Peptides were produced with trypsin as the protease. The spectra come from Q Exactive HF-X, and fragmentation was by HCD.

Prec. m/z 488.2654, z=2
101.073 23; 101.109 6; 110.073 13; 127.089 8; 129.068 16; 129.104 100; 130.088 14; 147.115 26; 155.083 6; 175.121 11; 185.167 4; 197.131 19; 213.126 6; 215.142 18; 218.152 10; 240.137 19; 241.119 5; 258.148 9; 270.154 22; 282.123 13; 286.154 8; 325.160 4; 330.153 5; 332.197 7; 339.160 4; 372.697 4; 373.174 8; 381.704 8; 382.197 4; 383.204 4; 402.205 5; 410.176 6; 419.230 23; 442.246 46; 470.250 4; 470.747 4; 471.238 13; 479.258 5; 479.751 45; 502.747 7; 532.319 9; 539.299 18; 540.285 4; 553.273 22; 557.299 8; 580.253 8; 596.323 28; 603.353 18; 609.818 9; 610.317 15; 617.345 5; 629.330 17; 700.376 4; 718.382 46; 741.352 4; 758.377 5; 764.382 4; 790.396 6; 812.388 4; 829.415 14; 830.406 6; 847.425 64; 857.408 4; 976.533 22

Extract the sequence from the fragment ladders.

The precursor appears at m/z 488.2654 with charge 2+; its neutral mass is 974.516 Da.

Starting from water plus a proton (19.018), the y series reads from the C-terminus:
y1 147.115: +128.097 = K
y2 218.152: +71.037 = A
y3 332.197: +114.045 = N
y4 419.230: +87.033 = S
y5 532.319: +113.089 = L/I
y6 603.353: +71.034 = A
y7 718.382: +115.029 = D
y8 847.425: +129.043 = E
Subtract the last y ion from the whole peptide (MH+): 128.10 = K

b ions, from the N-terminus, starting at a proton (1.007):
b2 258.148: +257.141 = possibly E + K, or R + T
b3 373.174: +115.026 = D
b5 557.299: +184.125 = possibly A + L/I
b7 758.377: +201.078 = possibly N + S
b8 829.415: +71.038 = A
Mass difference, last b ion to MH+ minus H2O: 128.10 = K

It matches KEDAISNAK, which is 974.503 Da by calculation. The steps do not tell L from I, so the letters chosen there are not shown by the ladders.

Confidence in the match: high, 99%
Peak assignments:
101.109	a1
129.104	y1-H2O
130.088	y1-NH3
147.115	y1
218.152	y2
240.137	b2-H2O
241.119	b2-NH3
258.148	b2
332.197	y3
373.174	b3
402.205	y4-NH3
419.230	y4
479.258	p-H2O++
479.751	p-NH3++
532.319	y5
557.299	b5
603.353	y6
700.376	y7-H2O
718.382	y7
741.352	b7-NH3
758.377	b7
812.388	b8-NH3
829.415	b8
830.406	y8-NH3
847.425	y8